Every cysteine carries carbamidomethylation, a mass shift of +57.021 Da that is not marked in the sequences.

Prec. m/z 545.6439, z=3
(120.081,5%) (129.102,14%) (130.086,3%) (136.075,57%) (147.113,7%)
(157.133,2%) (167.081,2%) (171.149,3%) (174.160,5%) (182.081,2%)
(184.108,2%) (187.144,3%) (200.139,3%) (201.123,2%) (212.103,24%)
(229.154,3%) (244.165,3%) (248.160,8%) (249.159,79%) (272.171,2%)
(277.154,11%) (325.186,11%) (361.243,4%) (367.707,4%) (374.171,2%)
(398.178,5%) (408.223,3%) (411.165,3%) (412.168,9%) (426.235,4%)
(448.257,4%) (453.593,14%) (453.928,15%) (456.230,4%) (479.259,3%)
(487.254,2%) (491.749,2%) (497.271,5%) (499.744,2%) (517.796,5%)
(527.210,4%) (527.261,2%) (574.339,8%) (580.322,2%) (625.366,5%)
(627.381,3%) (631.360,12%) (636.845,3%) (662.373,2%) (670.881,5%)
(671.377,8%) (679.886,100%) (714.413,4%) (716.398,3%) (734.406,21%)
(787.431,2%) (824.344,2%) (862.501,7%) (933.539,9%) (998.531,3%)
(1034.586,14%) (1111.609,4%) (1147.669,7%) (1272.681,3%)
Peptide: YIPNLTAKPFELTK
Confidence: 99%
Runners-up: nothing close
PTMs: none | Molecular formula: C78H123N17O21 | Calculated monoisotopic mass: 1633.9079 Da | Precursor error: +1.2 ppm | Backbone bonds with an ion: 10 of 13 | Observed mass: 1633.910 Da
Ions assigned: y1 +K = 147.113; y2 +T = 248.160; y3 +L = 361.243; y6 +PFE = 734.406; y6++ = 367.707; y7 +K = 862.501; y8 +A = 933.539; y9 +T = 1034.586; y9++ = 517.796; y10 +L = 1147.669; y10++ = 574.339; y11++ +N = 631.360; y12++ +P = 679.886; y12+++ = 453.593; b2 +YI = 277.154; y1-H2O = 129.102; y1-NH3 = 130.086; y6-H2O = 716.398; y12-H2O++ = 670.881; y12-NH3++ = 671.377; a2 = 249.159; int PN-CO = 184.108; int AK = 200.139; int PN = 212.103; int IPN = 325.186; int PFE = 374.171; int PNLT = 426.235; int PFEL = 487.254; int PNLTA = 497.271; int PNLTAK = 625.366; imm. F = 120.081; imm. Y = 136.075; y12+++ isotope = 453.928

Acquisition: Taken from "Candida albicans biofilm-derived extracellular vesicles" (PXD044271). Sample species: Candida albicans. The sample: strain: SC5314; material: biofilm-derived extracellular vesicles; medium: RPMI 1640 with HEPES; time: 48 h biofilm growth. The proteins were cleaved with trypsin. The mass spectrometer used for acquisition was Q Exactive HF.